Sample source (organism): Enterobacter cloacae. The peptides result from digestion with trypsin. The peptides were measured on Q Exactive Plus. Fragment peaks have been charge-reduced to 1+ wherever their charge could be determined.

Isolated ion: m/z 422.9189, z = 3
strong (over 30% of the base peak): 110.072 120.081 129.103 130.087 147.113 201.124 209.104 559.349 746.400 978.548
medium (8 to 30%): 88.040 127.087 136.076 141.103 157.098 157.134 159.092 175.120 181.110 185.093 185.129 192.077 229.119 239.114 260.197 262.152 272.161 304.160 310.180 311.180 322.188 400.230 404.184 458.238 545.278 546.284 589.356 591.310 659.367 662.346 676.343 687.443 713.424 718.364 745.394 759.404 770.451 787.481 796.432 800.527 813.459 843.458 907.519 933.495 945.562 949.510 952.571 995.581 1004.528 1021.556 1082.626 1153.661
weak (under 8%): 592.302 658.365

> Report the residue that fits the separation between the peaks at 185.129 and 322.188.
For a gap of 137.059, the match is histidine (H), with residue mass 137.059.

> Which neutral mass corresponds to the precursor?
Subtract 1.00728 from the m/z and multiply the result by 3: 1265.735 Da.

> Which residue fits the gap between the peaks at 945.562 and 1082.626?
For a gap of 137.064, the match is histidine (H), with residue mass 137.059.

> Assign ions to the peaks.
147.113 y1 +K
260.197 y2 +L
589.356 y5 +DTI
945.562 y8 +KDI
1082.626 y9 +H
1153.661 y10 +A
185.129 b2 +LA
322.188 b3 +H
129.103 y1-H2O
130.087 y1-NH3
400.230 y7-H2O 2+
157.134 a2
88.040 imm D
110.072 imm H

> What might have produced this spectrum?
LAHKDIDTILK (0.99)

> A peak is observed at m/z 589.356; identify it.
m/z 589.356 is due to y5, that is, the last 5 residues (DTILK), charge 1+.

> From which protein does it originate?
Bifunctional aspartokinase/homoserine dehydrogenase (TUM16652_00910, A0ABD0BJJ6), residues 332 to 342 (shared; other genes: 6).

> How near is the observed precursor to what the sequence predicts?
Since the calculated m/z is 422.9187, the error works out to +0.4 ppm.